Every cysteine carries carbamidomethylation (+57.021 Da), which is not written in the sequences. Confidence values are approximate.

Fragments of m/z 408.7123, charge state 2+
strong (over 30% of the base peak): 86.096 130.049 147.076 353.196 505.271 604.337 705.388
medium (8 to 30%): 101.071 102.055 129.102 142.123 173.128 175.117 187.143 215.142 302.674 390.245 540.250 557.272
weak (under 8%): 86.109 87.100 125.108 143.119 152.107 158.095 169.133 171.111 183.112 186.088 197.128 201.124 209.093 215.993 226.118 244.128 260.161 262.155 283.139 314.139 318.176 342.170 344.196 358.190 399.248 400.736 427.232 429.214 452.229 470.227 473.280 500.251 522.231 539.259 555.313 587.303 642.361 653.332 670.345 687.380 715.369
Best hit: DKGQAGLQ
Certainty: 0.95
Alternatives: none close
Mods: none | Error: -4.5 ppm | Explained intensity: 42% | Cleavages seen: 5 of 7 | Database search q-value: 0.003 | Precursor neutral mass: 815.410 Da | Cleavage: one end was not made by the enzyme | Order not shown by the fragments: D1-K2, G3-Q4
Ions assigned:
  147.076 y1
  260.161 y2
  244.128 b2
  429.214 b4
  500.251 b5
  557.272 b6
  670.345 b7
  130.049 y1-NH3
  226.118 b2-H2O
  283.139 b3-H2O
  539.259 b6-H2O
  540.250 b6-NH3
  653.332 b7-NH3
  642.361 a7
  86.096 immonium L/I
  101.071 immonium Q
  87.100 immonium L/I iso1

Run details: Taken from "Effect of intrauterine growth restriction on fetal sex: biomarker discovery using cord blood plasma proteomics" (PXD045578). organism=Homo sapiens. Experimental condition: material: cord blood plasma. Digestion: trypsin. These are HCD spectra acquired on Orbitrap Fusion Lumos.